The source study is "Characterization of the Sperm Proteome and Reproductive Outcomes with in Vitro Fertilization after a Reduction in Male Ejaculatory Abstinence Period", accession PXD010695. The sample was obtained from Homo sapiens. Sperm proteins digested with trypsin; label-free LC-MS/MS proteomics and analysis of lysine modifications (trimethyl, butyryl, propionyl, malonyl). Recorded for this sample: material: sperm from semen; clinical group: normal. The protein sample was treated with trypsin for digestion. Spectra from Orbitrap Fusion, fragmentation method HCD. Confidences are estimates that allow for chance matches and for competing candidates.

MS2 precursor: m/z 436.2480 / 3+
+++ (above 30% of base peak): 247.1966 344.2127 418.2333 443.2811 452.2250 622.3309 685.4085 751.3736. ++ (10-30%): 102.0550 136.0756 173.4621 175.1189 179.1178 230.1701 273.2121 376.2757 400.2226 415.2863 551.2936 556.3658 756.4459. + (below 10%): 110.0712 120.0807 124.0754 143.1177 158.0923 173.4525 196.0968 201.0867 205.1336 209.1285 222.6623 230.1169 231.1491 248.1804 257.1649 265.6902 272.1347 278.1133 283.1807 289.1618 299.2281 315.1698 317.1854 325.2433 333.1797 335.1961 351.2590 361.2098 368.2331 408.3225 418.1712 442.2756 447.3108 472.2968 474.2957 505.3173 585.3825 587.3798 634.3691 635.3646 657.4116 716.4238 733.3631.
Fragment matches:
| m/z | ion |
|---|---|
| 443.2811 | b2 |
| 751.3736 | y6 |
| 452.2250 | y3 |
| 344.2127 | b1 |
| 622.3309 | y5 |
| 685.4085 | b4 |
| 415.2863 | a2 |
| 556.3658 | b3 |
| 551.2936 | y4 |
| 175.1189 | y1 |
| 230.1701 | whole tag |
| 136.0756 | immonium Y |
| 756.4459 | b5 |
| 102.0550 | immonium E |
| 733.3631 | y6-H2O |
| 289.1618 | y2 |
| 272.1347 | y2-NH3 |
| 158.0923 | y1-NH3 |
| 657.4116 | a4 |
| 278.1133 | internal YN |
| 201.0867 | internal EA |
Interpretation: [TMT6plex]-NVIEAVYNR, near certain, 99%
Theoretical neutral mass: 1305.7244 Da | Matched intensity: 56% | Backbone bonds with an ion: 8 of 8 | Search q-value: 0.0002 | Neutral mass: 1305.722 Da